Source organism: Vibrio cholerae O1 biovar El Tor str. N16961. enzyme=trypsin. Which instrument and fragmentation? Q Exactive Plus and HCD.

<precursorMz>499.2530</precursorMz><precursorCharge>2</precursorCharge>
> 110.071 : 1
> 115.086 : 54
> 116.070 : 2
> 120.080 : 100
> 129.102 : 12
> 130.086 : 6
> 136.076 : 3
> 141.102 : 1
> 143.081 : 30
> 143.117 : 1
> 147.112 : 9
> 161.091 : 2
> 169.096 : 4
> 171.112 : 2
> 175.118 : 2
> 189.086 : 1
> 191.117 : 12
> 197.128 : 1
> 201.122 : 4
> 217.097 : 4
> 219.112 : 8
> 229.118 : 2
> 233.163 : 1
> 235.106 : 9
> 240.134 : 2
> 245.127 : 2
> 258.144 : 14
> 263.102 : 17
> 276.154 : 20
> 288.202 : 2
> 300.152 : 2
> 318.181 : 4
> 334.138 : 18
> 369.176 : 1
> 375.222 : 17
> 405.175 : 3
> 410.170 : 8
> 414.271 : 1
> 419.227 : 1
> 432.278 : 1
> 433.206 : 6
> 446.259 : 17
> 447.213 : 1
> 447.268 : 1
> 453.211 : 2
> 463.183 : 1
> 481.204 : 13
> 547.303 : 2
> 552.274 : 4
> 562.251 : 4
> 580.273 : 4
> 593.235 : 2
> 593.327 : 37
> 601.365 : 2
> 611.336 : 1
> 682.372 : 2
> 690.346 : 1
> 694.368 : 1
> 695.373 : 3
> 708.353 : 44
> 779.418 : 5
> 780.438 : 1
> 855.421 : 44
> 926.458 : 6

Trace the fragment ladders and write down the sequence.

The neutral mass of the precursor (m/z 499.2530, 2+) is 996.491 Da.

Series: y; read from: C-terminus; start: water plus a proton (19.018):
y1 147.112: +128.094 = K
y2 276.154: +129.042 = E
y3 375.222: +99.068 = V
y4 446.259: +71.037 = A
y5 593.327: +147.068 = F
y6 708.353: +115.026 = D
y7 855.421: +147.068 = F
y8 926.458: +71.037 = A
What remains between the final y ion and the whole peptide (MH+)? 71.04 = A

The b-ion series, read from the N-terminus, with a start of 1.007 (one proton):
b2 143.081: +142.074 = possibly A + A
b4 405.175: +262.094 = a mass that would fit D + F, or M + M

The sequence assigned to this spectrum is AAFDFAVEK, and its computed mass is 996.492 Da.

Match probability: 99%
Assigned peaks:
y1	147.112
y2	276.154
y3	375.222
y4	446.259
y5	593.327
y6	708.353
y7	855.421
y8	926.458
b2	143.081
b4	405.175
y1-H2O	129.102
y1-NH3	130.086
y2-H2O	258.144
y6-H2O	690.346
a2	115.086
int AV-CO	143.117
int AV	171.112
int AF-CO	191.117
int VE-CO	201.122
int AF	219.112
int VE	229.118
int FD-CO	235.106
int FD	263.102
int AVE	300.152
int FAV	318.181
int AFD	334.138
int FDF	410.170
int DFAV	433.206
int AFDF	481.204
imm F	120.080